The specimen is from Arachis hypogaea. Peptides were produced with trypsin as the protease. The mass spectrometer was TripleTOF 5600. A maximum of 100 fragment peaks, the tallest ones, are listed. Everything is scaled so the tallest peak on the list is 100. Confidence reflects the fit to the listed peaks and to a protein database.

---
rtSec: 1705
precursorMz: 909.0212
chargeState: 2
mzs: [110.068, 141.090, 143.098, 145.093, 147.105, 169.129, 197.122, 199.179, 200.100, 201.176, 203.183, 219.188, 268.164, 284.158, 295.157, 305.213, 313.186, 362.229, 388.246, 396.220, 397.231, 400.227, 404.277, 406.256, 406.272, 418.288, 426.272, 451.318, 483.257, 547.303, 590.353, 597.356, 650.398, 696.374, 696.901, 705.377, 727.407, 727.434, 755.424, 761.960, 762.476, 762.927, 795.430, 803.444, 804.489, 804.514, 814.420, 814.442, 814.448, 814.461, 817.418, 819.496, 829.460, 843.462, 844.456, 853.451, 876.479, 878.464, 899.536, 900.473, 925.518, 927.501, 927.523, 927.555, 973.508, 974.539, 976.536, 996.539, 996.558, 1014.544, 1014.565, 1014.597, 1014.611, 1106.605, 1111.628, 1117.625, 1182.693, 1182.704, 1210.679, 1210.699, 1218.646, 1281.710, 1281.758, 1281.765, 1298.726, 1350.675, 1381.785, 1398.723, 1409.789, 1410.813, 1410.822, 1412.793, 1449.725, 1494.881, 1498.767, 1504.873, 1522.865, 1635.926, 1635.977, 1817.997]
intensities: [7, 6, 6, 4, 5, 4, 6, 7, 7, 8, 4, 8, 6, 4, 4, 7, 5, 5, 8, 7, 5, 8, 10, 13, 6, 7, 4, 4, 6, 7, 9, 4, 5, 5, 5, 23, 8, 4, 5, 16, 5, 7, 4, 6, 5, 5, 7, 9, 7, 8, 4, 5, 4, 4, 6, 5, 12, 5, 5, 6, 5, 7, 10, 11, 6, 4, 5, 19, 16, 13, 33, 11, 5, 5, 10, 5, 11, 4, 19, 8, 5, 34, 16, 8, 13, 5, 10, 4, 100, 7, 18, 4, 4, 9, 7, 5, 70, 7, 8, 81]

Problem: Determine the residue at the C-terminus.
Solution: Tyrosine, symbol Y.

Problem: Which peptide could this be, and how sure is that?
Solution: [iTRAQ8plex]-TPSHSISPVAQLIY
Assignment confidence: high

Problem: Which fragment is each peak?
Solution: 268.164 is internal PVA, 305.213 is whole tag, 313.186 is internal AQL, 406.256 is b_1, 426.272 is internal AQLI, 547.303 is b_8-H2O²⁺, 590.353 is b_3, 696.374 is b_11-H2O²⁺, 705.377 is b_11²⁺, 727.407 is b_4, 814.442 is b_5, 927.523 is b_6, 996.539 is b_7-H2O, 1014.544 is b_7, 1210.679 is b_9, 1281.710 is b_10, 1381.785 is a_11, 1409.789 is b_11, 1522.865 is b_12, 1635.926 is b_13